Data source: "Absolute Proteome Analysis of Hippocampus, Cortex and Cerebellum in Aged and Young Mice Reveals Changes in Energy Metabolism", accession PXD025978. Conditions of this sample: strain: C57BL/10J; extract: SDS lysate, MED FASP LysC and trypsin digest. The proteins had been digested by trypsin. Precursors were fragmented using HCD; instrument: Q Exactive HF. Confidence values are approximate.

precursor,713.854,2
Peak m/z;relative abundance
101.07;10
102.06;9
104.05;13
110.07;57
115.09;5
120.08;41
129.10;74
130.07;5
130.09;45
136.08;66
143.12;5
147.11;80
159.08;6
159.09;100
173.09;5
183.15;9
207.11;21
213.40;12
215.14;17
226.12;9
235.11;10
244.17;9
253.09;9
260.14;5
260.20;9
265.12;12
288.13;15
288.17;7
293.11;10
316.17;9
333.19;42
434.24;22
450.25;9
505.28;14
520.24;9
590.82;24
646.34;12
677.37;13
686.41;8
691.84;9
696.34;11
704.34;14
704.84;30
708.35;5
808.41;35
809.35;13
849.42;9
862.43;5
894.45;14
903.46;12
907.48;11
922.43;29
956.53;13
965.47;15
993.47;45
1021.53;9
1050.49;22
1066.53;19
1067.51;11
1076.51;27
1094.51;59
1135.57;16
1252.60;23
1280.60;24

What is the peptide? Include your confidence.
MDRQMFLATWK
Estimated confidence: very high
Alternatives: nothing close

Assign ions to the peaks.
- 101.07: Q immonium
- 104.05: M immonium
- 120.08: F immonium
- 129.10: y1-H2O
- 130.09: y1-NH3
- 147.11: y1
- 159.09: W immonium
- 173.09: internal-AT
- 260.14: internal-TW-CO
- 288.13: internal-TW
- 316.17: y2-NH3
- 333.19: y2
- 434.24: y3
- 505.28: y4
- 590.82: y9 2+
- 704.84: precursor-H2O 2+
- 809.35: b6
- 922.43: b7
- 965.47: a8
- 993.47: b8
- 1066.53: a9
- 1076.51: b9-H2O
- 1094.51: b9
- 1252.60: a10
- 1280.60: b10

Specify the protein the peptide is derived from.
AP-1 complex subunit beta-1 (Ap1b1, O35643), residues 838 to 848.

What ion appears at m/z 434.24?
Ion: y3. m/z: 434.24. Corresponds to the last 3 residues (TWK), charge 1+.